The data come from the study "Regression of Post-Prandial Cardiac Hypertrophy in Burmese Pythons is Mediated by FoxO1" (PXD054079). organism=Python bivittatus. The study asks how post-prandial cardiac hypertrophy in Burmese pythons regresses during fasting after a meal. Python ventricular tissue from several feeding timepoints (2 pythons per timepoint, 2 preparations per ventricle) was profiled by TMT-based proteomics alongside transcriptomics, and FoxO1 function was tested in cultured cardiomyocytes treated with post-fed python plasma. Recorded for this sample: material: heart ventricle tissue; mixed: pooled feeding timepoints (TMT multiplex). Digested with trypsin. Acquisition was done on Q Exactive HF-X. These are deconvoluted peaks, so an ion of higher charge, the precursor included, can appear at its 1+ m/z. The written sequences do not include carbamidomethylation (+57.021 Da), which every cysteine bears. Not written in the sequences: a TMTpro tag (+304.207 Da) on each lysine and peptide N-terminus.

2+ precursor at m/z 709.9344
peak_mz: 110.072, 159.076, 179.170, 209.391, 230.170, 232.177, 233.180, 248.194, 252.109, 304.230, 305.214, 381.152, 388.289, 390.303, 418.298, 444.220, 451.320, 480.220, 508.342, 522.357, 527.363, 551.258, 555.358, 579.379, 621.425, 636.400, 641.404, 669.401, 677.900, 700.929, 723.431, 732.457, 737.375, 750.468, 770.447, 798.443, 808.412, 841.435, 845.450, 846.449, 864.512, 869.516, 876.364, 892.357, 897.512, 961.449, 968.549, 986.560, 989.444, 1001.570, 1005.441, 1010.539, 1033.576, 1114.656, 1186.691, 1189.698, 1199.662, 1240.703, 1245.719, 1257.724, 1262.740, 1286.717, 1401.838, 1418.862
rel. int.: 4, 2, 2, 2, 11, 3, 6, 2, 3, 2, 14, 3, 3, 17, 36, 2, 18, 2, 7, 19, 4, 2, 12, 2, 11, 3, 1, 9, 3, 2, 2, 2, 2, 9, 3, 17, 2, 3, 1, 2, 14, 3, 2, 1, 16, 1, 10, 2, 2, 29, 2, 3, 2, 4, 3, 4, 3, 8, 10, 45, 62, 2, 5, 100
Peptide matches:
1. IHNEVAK 0.99
Monoisotopic mass: 1417.8538 Da | Matched intensity: 61% | Bonds covered: 6 of 6 | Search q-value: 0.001 | Protein: ADP-ribosylhydrolase ARH1 (ADPRH, A0A9F2R826) | Position in protein: 38-44 | Taxon: Python bivittatus | Measured neutral mass: 1417.854 Da | Order not fixed by the main ion series: none
Ions assigned: 110.072 imm. H | 305.214 intact tag | 381.152 HNE internal | 390.303 a1+ | 418.298 b1+ | 451.320 y1+ | 480.220 HNEV internal | 522.357 y2+ | 527.363 a2+ | 555.358 b2+ | 621.425 y3+ | 641.404 a3+ | 669.401 b3+ | 700.929 p-H2O++ | 732.457 y4-H2O+ | 750.468 y4+ | 770.447 a4+ | 798.443 b4+ | 864.512 y5+ | 869.516 a5+ | 897.512 b5+ | 968.549 b6+ | 1001.570 y6+ | 1418.862 p+